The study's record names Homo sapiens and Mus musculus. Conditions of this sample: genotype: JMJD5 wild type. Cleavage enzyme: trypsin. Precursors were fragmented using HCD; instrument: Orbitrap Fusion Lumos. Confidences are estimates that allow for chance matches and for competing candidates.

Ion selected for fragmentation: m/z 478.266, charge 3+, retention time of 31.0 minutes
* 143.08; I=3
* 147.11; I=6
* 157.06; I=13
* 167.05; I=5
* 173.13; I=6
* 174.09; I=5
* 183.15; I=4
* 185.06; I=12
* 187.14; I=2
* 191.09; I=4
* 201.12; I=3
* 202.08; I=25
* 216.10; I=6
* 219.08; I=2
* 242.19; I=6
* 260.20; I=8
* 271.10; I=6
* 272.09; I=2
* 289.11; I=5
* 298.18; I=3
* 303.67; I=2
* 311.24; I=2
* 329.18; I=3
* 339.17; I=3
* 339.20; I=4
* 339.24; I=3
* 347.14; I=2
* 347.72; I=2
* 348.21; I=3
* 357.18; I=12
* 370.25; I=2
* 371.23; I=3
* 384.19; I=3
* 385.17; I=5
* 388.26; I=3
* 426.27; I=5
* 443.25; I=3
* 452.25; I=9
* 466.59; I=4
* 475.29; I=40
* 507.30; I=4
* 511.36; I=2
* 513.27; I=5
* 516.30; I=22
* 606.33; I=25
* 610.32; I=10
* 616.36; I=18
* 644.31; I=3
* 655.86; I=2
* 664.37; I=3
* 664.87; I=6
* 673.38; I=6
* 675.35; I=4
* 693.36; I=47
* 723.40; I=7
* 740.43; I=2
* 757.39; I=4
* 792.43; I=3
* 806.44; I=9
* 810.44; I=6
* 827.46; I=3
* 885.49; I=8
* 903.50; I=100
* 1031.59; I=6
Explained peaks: 147.11 = y1 | 173.13 = internal-SL-CO | 174.09 = a2 | 185.06 = b2-NH3 | 191.09 = internal-SM-CO | 201.12 = internal-SL | 202.08 = b2 | 216.10 = internal-SQ | 219.08 = internal-SM | 242.19 = y2-H2O | 260.20 = y2 | 271.10 = b3-H2O | 272.09 = b3-NH3 | 289.11 = b3 | 298.18 = internal-PLS | 303.67 = y5^2 | 329.18 = internal-SQL | 339.24 = internal-LKP | 347.14 = internal-MSQ | 370.25 = y3-H2O | 371.23 = y3-NH3 | 384.19 = b4-H2O | 385.17 = b4-NH3 | 388.26 = y3 | 426.27 = internal-SLKP | 443.25 = y8-H2O^2 | 452.25 = y8^2 | 475.29 = y4 | 507.30 = y9-H2O^2 | 513.27 = b5-NH3 | 516.30 = y9^2 | 606.33 = y5 | 610.32 = b6-NH3 | 616.36 = y11^2 | 644.31 = internal-PLSMSQ | 664.37 = y12-H2O^2 | 664.87 = y12-NH3^2 | 673.38 = y12^2 | 675.35 = y6-H2O | 693.36 = y6 | 723.40 = b7-NH3 | 740.43 = b7 | 806.44 = y7 | 810.44 = b8-NH3 | 827.46 = b8 | 885.49 = y8-H2O | 903.50 = y8 | 1031.59 = y9
Hits:
- SNSLKPLSMSQLK	99%
PTMs: none; Theoretical neutral mass: 1431.7755 Da; Intensity explained: 87%; Neutral mass: 1431.776 Da; Order not shown by the fragments: none